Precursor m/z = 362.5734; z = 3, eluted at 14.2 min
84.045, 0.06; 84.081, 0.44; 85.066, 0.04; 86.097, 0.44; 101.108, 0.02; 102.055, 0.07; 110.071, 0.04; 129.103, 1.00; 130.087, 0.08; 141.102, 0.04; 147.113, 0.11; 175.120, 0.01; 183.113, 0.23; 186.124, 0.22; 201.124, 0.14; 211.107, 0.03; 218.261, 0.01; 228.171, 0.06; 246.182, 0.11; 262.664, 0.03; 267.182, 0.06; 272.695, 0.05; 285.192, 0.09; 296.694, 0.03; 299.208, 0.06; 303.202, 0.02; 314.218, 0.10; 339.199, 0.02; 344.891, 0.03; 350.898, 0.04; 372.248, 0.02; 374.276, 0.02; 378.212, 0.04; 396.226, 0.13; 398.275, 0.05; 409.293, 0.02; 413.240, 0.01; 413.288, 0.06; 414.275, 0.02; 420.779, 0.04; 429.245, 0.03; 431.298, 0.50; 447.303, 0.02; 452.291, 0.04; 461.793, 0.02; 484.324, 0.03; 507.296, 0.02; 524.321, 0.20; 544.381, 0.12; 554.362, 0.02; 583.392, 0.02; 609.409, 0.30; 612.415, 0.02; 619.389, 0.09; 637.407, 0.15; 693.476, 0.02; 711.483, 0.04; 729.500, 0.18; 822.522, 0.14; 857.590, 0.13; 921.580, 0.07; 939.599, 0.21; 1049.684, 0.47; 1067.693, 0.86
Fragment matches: immonium E-H2O = 84.045, immonium K-NH3 = 84.081, immonium L/I = 86.097, immonium K = 101.108, a(1)+ = 102.055, y(1)-H2O+ = 129.103, y(1)-NH3+ = 130.087, y(1)+ = 147.113, a(2)+ = 201.124, b(2)-H2O+ = 211.107, y(2)-H2O+ = 228.171, y(2)+ = 246.182, b(5)-H2O++ = 262.664, y(5)++ = 272.695, int(VKG) = 285.192, int(GKI) = 299.208, int(KGK) = 314.218, b(3)-H2O+ = 339.199, y(3)+ = 374.276, b(4)-H2O+ = 396.226, int(IGKV) = 398.275, y(4)-H2O+ = 413.288, y(4)-NH3+ = 414.275, y(4)+ = 431.298, b(9)-NH3++ = 461.793, b(5)-H2O+ = 524.321, y(5)+ = 544.381, b(6)-H2O+ = 637.407, y(7)+ = 729.500, b(8)-H2O+ = 822.522, y(8)+ = 857.590, b(9)-H2O+ = 921.580, b(9)+ = 939.599
Assignment: EVKGKIGKVK (confidence 0.99)
Chemical formula: C49H92N14O13; Mass error: +1.4 ppm; Bonds covered: 7 of 9; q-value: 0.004; Species: Homo sapiens

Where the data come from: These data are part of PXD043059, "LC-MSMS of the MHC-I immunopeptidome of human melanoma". The sample comes from Homo sapiens. Experimental condition: extract: MHC class I immunoprecipitated peptides. Measurement was carried out with no protease digestion. Spectra were acquired on orbitrap.